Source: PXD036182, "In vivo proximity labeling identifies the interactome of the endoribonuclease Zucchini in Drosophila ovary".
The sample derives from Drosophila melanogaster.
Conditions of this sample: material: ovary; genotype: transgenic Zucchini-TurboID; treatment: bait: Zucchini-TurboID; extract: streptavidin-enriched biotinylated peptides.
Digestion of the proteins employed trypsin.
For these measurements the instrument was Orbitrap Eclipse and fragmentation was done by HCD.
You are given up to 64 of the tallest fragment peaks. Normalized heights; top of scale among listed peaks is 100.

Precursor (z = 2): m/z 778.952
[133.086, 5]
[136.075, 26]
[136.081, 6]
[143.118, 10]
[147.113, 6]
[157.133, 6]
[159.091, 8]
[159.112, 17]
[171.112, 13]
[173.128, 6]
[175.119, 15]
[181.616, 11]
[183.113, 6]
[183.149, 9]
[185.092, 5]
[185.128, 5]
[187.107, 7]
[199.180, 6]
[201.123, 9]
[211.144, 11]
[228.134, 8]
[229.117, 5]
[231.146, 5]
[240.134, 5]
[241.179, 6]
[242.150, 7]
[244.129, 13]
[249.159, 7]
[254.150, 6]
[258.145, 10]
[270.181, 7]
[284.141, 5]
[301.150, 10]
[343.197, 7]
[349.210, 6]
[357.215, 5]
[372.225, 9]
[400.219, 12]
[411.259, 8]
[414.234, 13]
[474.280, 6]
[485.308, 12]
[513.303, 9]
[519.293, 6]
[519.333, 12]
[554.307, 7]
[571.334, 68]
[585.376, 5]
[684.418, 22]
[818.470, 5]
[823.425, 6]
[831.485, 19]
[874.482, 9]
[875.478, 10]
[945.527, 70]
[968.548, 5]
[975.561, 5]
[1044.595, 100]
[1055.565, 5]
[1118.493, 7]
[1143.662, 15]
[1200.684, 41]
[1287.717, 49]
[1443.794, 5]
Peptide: IGVSGVVNFLPWLR (confidence 0.99)
Theoretical neutral mass: 1555.8875 Da
Source protein: Cytochrome P450 306a1 (phtm, Q9VWR5)
Protein's organism: Drosophila melanogaster
Neutral mass: 1555.889 Da
Interpreted peaks: 143.12 = a2 | 159.09 = W immonium | 159.11 = VS-CO internal | 171.11 = b2 | 175.12 = y1 | 183.15 = LP-CO internal | 187.11 = VS internal | 211.14 = LP internal | 244.13 = GVS internal | 270.18 = b3 | 284.14 = PW internal | 301.15 = GVSG internal | 343.20 = VSGV internal | 357.22 = b4 | 414.23 = b5 | 474.28 = y3 | 485.31 = a6 | 513.30 = b6 | 554.31 = y4-NH3 | 571.33 = y4 | 684.42 = y5 | 831.49 = y6 | 945.53 = y7 | 968.55 = b10-H2O | 1044.60 = y8 | 1143.66 = y9 | 1200.68 = y10 | 1287.72 = y11 | 1443.79 = y13